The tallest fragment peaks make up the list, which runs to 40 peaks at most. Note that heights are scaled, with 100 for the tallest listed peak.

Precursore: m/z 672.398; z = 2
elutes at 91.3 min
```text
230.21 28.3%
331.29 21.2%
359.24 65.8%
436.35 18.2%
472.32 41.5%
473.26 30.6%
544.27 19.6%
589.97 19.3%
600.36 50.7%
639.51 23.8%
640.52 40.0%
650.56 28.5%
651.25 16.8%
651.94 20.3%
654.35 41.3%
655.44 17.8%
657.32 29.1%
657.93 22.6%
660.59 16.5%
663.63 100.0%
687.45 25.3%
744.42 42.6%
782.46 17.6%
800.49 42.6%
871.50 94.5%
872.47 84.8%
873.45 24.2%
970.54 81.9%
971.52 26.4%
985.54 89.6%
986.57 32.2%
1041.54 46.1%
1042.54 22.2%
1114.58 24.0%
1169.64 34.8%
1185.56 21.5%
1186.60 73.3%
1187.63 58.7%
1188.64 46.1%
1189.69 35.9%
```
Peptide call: [TMT6plex]-ELQSLAVAQR
Assignment confidence: very strong
Modifications: a TMT 6/10/11-plex tag on the N-terminus
Monoisotopic mass: 1342.7772 Da
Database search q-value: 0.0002
Source protein: Transmembrane channel-like protein 6 (TMC6, Q7Z403)
Stretches of unproven order: none
Peaks accounted for:
mz,ion
331.29,a1
359.24,b1
472.32,b2
544.27,y5
600.36,b3
657.32,y6
663.63,precursor-H2O^2+
687.45,b4
744.42,y7
782.46,b5-H2O
800.49,b5
871.50,b6
872.47,y8
873.45,y8 M+1
970.54,b7
971.52,b7 M+1
985.54,y9
986.57,y9 M+1
1041.54,b8
1042.54,b8 M+1
1169.64,b9

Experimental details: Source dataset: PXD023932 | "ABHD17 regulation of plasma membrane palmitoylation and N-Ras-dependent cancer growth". The biological source of the sample is Homo sapiens. Protein digestion was performed with trypsin. Frag. method: CID. Fragments were measured at unit resolution, so match them within 0.5 m/z.